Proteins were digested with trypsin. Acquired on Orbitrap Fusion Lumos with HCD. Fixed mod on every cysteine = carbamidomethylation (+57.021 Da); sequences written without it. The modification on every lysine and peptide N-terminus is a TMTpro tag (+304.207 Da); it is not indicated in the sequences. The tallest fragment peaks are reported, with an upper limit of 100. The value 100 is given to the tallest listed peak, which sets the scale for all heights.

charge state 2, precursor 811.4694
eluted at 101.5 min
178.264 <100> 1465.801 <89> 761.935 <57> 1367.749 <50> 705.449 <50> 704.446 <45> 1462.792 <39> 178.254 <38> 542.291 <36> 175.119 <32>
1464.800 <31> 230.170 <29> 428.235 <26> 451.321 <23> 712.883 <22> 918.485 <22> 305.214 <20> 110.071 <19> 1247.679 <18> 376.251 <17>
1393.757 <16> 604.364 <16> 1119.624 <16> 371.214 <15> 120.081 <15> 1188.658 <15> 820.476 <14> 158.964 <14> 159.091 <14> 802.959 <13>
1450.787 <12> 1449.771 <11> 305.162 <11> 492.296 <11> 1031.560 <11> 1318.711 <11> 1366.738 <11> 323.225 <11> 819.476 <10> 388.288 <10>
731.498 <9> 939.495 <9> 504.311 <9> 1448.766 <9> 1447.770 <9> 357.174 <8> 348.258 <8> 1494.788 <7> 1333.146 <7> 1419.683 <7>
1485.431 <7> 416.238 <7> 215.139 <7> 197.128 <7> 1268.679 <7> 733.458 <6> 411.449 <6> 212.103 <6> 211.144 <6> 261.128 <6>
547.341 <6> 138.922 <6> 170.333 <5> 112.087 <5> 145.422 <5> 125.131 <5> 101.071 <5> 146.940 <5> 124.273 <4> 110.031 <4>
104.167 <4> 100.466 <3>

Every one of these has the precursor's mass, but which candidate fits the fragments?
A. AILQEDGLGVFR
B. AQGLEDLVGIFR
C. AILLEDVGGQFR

Choice B, AQGLEDLVGIFR.

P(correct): 0.99
Explained peaks: [(704.446, "y6"), (175.119, "y1"), (918.485, "b6"), (305.214, "intact tag"), (376.251, "b1"), (120.081, "immonium F"), (802.959, "parent-NH3 2+"), (305.162, "y2-NH3"), (492.296, "y4"), (1031.560, "b7"), (819.476, "y7"), (504.311, "b2"), (348.258, "a1"), (112.087, "immonium R-NH3"), (101.071, "immonium Q")]